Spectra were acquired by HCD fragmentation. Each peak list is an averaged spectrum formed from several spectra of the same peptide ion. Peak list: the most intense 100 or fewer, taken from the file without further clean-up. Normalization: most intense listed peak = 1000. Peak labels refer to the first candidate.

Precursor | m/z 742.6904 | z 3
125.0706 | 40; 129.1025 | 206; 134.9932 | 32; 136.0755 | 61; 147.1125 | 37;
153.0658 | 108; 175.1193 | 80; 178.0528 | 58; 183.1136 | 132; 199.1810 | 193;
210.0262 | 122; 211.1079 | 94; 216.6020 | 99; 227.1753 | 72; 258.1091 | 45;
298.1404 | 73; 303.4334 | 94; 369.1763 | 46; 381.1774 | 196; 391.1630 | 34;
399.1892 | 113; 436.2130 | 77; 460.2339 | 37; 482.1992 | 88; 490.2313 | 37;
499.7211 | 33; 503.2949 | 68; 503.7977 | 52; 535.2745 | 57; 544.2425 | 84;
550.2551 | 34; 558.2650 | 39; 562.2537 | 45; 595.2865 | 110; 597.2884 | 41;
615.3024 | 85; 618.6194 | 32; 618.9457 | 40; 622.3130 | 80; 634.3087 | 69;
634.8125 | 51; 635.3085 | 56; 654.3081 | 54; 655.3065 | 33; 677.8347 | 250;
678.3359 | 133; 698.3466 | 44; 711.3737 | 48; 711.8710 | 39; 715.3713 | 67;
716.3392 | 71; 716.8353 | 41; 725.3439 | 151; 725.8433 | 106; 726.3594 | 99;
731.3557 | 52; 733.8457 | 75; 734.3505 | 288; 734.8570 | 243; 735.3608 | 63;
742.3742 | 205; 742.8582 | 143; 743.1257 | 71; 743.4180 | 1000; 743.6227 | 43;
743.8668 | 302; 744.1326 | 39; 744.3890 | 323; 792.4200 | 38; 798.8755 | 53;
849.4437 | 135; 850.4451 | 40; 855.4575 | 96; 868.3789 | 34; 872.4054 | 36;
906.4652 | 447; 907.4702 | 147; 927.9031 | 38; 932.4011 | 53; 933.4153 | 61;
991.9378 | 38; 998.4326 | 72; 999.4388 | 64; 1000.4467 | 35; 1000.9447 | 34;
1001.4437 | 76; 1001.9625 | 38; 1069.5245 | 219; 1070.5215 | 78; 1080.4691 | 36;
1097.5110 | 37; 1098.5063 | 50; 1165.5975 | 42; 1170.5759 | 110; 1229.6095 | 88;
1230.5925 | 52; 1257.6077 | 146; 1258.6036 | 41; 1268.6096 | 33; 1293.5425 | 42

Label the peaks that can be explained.
mz,ion
175.1193,y1
460.2339,y4
597.2884,y5
654.3081,y6
998.4326,y9
499.7211,y9(2+)
1097.5110,y10
634.3087,y12(2+)
698.3466,y13(2+)
733.8457,y14(2+)
227.1753,b2
1080.4691,y10-NH3
725.3439,y14-NH3(2+)
991.9378,y18-NH3(2+)
199.1810,a2
634.8125,y12(2+) 13C
635.3085,y12(2+) 13C2
655.3065,y6 13C
725.8433,y14-NH3(2+) 13C
999.4388,y9 13C
1000.4467,y9 13C2
1098.5063,y10 13C

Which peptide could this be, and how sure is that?
1) IIEQM[Oxidation]EAQGIVSEQGHNGNR - 99%